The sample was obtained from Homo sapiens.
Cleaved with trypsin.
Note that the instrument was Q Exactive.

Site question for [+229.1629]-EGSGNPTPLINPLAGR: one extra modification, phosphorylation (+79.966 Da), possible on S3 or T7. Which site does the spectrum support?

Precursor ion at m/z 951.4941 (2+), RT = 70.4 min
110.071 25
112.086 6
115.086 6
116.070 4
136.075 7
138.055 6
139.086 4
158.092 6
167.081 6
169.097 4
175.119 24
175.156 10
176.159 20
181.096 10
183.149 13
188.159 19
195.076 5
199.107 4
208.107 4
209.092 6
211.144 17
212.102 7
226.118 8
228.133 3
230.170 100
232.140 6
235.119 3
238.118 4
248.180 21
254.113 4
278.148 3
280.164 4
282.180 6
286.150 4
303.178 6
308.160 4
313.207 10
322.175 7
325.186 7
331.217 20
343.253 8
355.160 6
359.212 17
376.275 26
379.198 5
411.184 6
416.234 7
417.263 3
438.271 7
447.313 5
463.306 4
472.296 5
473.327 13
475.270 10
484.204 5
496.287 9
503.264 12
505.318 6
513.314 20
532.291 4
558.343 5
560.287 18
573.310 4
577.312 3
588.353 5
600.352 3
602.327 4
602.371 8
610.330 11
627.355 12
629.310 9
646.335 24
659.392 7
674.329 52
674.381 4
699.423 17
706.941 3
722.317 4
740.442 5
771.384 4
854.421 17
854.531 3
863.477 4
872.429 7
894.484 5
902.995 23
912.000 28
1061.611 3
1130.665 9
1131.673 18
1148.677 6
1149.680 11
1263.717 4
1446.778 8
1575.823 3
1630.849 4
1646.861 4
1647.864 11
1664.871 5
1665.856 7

The evidence from b3 at 503.264, b4 at 560.287 and b5 at 674.329 fits T7 and not S3. The site is T7: [+229.1629]-EGSGNPT[+79.9663]PLINPLAGR.

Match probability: 90%
What each peak is: 175.119 (y1), 232.140 (y2), 303.178 (y3), 513.314 (y5), 627.355 (y6), 740.442 (y7), 359.212 (b1), 416.234 (b2), 503.264 (b3), 560.287 (b4), 674.329 (b5), 771.384 (b6), 158.092 (y1-NH3), 286.150 (y3-NH3), 496.287 (y5-NH3), 610.330 (y6-NH3), 1130.665 (y11-H3PO4), 854.421 (b7-H3PO4), 331.217 (a1), 475.270 (a3), 532.291 (a4), 646.335 (a5), 282.180 (PLA internal), 325.186 (INP internal), 438.271 (PLIN internal), 112.086 (Imm-R-NH3), 230.170 (cleaved tag)